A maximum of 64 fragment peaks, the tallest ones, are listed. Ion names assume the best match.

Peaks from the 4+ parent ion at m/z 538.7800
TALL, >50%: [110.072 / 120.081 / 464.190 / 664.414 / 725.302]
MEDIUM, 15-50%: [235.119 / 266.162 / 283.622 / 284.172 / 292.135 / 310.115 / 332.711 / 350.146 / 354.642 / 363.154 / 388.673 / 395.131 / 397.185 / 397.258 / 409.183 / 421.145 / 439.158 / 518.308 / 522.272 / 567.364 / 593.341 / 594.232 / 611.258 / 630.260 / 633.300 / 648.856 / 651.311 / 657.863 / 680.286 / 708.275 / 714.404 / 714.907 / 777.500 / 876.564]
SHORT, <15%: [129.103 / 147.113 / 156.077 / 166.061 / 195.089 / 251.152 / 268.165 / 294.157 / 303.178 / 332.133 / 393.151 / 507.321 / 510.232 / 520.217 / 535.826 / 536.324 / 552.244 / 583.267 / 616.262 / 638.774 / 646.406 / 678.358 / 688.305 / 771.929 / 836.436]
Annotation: 147.11 [y1 +K] | 284.17 [y2 +H] | 397.26 [y3 +I] | 567.36 [y5 +GL] | 664.41 [y6 +P] | 332.71 [y6++] | 777.50 [y7 +L] | 876.56 [y8 +V] | 507.32 [y9++ +H] | 535.83 [y10++ +G] | 593.34 [y11++ +D] | 657.86 [y12++ +E] | 714.40 [y13++ +I] | 235.12 [b2 +PH] | 350.15 [b3 +D] | 464.19 [b4 +N] | 611.26 [b5 +F] | 725.30 [b6 +N] | 363.15 [b6++] | 638.77 [b11++] | 688.31 [b12++ +V] | 129.10 [y1-H2O] | 266.16 [y2-H2O] | 648.86 [y12-H2O++] | 332.13 [b3-H2O] | 594.23 [b5-NH3] | 708.28 [b6-NH3] | 354.64 [b6-NH3++] | 630.26 [b11-NH3++] | 583.27 [a5] | 195.09 [internal GH] | 251.15 [internal IH] | 268.17 [internal LPG] | 294.16 [internal GHV] | 310.12 [internal DGH] | 409.18 [internal DGHV] | 439.16 [internal EDGH] | 518.31 [internal PGLIH] | 110.07 [H immonium] | 120.08 [F immonium] | 536.32 [y10++ isotope] | 714.91 [y13++ isotope]
Interpretation: PHDNFNIEDGHVLPGLIHK
Match probability: 99%
PTMs: none
Precursor error: +2.2 ppm
Share of listed intensity explained: 77%
Protein match: GDP-L-fucose synthase (GFUS, Q13630)
Measured neutral mass: 2151.091 Da
Order not fixed by the main ion series: P1-H2, G15-L16

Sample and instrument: The origin of the sample is Homo sapiens. Fragmentation mode: HCD.